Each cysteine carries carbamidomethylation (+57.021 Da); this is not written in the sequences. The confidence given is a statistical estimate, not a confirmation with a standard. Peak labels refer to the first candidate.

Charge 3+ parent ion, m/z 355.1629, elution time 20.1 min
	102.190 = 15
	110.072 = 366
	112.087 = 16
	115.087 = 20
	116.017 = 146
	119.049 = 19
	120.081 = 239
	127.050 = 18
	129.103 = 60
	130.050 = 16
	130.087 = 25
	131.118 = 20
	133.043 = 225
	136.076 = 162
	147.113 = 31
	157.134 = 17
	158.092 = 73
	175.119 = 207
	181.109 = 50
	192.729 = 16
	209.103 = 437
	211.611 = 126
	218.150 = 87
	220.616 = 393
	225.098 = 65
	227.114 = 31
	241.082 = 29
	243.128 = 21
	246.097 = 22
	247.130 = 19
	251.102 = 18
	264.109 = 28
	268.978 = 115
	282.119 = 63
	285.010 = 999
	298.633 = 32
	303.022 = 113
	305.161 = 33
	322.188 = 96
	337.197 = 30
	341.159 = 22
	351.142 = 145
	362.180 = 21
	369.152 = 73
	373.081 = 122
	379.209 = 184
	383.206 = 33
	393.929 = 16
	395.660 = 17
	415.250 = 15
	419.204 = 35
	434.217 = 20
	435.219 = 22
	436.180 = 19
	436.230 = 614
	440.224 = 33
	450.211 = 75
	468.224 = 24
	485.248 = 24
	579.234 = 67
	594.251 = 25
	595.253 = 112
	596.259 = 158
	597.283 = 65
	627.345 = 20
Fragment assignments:
175.119 → y1
322.188 → y2
379.209 → y3
436.230 → y4
596.259 → y5
298.633 → y5²⁺
282.119 → b3
369.152 → b4
468.224 → b5
158.092 → y1-NH3
305.161 → y2-NH3
362.180 → y3-NH3
419.204 → y4-NH3
579.234 → y5-NH3
127.050 → b2-H2O
264.109 → b3-H2O
351.142 → b4-H2O
450.211 → b5-H2O
436.180 → b9-H2O²⁺
341.159 → a4
440.224 → a5
110.072 → imm. H
112.087 → imm. R-NH3
120.081 → imm. F
133.043 → imm. C(cam)
Shortlist:
- GSHSVCGGFR (prob. 0.99)
Modifications: only the fixed ones
Calculated monoisotopic mass: 1062.4665 Da
Termini: one end was not made by the enzyme
Stretches of unproven order: G1-H3

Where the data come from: Biological source: Homo sapiens. Conditions of this sample: material: tumor tissue; clinical group: adamantinomatous craniopharyngioma. The proteins underwent trypsin digestion. Mass spectrometer: Q Exactive Plus. Fragmentation method: HCD.